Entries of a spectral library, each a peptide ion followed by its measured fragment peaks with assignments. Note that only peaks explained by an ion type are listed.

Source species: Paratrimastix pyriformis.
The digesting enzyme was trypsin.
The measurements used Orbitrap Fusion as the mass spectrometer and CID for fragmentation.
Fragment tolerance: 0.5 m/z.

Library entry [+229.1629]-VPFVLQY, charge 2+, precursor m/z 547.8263
182.05 → 9 <y1>
292.32 → 10 <y2-H2O>
310.20 → 21 <y2>
329.34 → 11 <b1>
406.27 → 8 <y3-NH3>
423.28 → 13 <y3>
538.99 → 17 <parent-H2O++>
573.40 → 11 <b3>
672.37 → 100 <b4>
766.34 → 8 <y6>
785.46 → 42 <b5>
786.51 → 4 <b5 13C>
913.71 → 15 <b6>
Est. probability: 0.98

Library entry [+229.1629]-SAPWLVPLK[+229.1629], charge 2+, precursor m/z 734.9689
289.32 → 4 <a1>
317.31 → 10 <b1>
360.30 → 9 <a2>
376.26 → 17 <y1>
388.32 → 28 <b2>
389.12 → 2 <b2 13C>
489.31 → 3 <y2>
568.41 → 2 <y3-H2O>
586.41 → 100 <y3>
587.28 → 9 <y3 13C>
671.34 → 12 <b4>
685.54 → 23 <y4>
726.03 → 11 <parent-H2O++>
784.44 → 36 <b5>
785.48 → 3 <b5 13C>
798.56 → 8 <y5>
883.52 → 68 <b6>
884.52 → 2 <b6 13C>
1081.75 → 49 <y7>
1082.80 → 6 <y7 13C>
1093.70 → 5 <b8>
1152.79 → 5 <y8>
Est. probability: 0.99

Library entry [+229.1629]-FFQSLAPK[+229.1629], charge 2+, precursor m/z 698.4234
349.32 → 6 <a1>
376.27 → 19 <y1>
377.27 → 17 <b1>
473.32 → 100 <y2>
474.19 → 7 <y2 13C>
496.32 → 5 <a2>
524.29 → 17 <b2>
526.35 → 4 <y3-H2O>
544.37 → 31 <y3>
545.37 → 2 <y3 13C>
624.39 → 3 <a3>
652.43 → 28 <b3>
657.50 → 11 <y4>
689.59 → 30 <parent-H2O++>
739.35 → 17 <b4>
744.48 → 24 <y5>
852.48 → 39 <b5>
853.46 → 2 <b5 13C>
854.45 → 3 <y6-H2O>
855.58 → 9 <y6-NH3>
872.67 → 16 <y6>
923.63 → 78 <b6>
Est. probability: 0.99

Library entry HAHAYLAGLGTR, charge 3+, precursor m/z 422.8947
136.06 → 4 <immonium Y>
175.14 → 5 <y1>
287.68 → 7 <y6++>
290.66 → 28 <b5++>
316.12 → 6 <y3-NH3>
333.24 → 56 <y3>
344.37 → 13 <y7++>
346.12 → 4 <b3>
347.27 → 97 <b6++>
382.78 → 100 <b7++>
411.33 → 56 <b8++>
446.29 → 12 <y4>
467.71 → 30 <b9++>
503.34 → 74 <y5>
504.39 → 13 <y5 13C>
574.32 → 48 <y6>
575.41 → 7 <y6 13C>
580.23 → 23 <b5>
687.39 → 16 <y7>
688.41 → 4 <y7 13C>
693.31 → 12 <b6>
821.37 → 5 <b8>
Est. probability: 0.99